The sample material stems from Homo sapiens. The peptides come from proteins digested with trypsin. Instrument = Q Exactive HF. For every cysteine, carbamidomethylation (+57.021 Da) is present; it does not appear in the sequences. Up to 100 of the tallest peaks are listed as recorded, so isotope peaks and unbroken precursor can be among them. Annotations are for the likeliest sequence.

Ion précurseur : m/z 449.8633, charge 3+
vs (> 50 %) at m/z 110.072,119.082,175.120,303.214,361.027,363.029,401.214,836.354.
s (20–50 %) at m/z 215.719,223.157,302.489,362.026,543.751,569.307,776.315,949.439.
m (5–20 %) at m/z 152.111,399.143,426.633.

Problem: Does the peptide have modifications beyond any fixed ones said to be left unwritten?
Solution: Yes. The peptide carries the following: deamidation on Q5.

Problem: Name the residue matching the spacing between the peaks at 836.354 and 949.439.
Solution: The difference is 113.085, which corresponds to leucine or isoleucine (L/I), residue mass 113.084.

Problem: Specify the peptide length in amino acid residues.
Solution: Residues: 10.

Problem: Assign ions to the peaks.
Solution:
110.072  imm H
152.111  y2(2+)
175.120  y1
303.214  y2
399.143  b3
401.214  y3-NH3
543.751  y8(2+)
836.354  y6
949.439  y7

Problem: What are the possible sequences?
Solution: TCHIQ(+0.98)ECDKR
How sure: high